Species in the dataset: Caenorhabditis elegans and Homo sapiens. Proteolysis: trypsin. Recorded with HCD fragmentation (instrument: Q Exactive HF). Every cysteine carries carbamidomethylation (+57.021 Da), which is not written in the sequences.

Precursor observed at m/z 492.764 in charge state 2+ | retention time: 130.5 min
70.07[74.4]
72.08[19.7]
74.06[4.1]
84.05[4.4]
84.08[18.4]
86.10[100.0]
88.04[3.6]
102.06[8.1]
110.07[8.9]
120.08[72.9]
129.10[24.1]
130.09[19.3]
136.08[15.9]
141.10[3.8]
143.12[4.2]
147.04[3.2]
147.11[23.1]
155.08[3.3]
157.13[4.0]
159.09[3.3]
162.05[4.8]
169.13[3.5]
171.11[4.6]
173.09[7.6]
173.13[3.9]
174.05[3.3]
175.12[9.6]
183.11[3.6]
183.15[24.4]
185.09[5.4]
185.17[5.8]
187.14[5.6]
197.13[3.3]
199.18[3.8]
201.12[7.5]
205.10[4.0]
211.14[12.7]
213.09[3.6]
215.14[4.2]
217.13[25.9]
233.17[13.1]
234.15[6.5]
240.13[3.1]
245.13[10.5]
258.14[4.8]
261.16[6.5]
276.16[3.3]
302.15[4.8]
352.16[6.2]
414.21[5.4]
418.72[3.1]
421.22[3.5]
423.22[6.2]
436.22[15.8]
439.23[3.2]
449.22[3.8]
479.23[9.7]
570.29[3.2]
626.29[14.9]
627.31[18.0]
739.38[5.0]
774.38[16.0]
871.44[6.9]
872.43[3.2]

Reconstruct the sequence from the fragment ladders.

Precursor record: m/z 492.764 | charge 2+ | neutral mass 983.513 Da.

y series, C-terminal end first, starting from the mass of water plus a proton (19.018):
y1 147.11: +128.09 = K
y2 276.16: +129.05 = E
y3 423.22: +147.06 = F
y4 570.29: +147.07 = F
y5 627.31: +57.02 = G
y6 774.38: +147.07 = F
y7 871.44: +97.06 = P
From the last y ion to the whole peptide (MH+): 113.08 = L/I

The peptide assignment is IPFGFFEK, for which the calculated mass is 983.512 Da. Caveat: nothing in these steps tells L from I.

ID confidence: 99%
Peak labels:
70.07,imm(P)
84.05,imm(E-H2O)
84.08,imm(K-NH3)
86.10,imm(L/I)
102.06,imm(E)
120.08,imm(F)
129.10,y1-H2O
130.09,y1-NH3
147.11,y1
183.15,a2
205.10,internal FG
211.14,b2
217.13,internal PF-CO
245.13,internal PF
258.14,y2-H2O
276.16,y2
302.15,internal PFG
352.16,internal FGF
423.22,y3
436.22,y7^2+
449.22,internal PFGF
570.29,y4
627.31,y5
774.38,y6
871.44,y7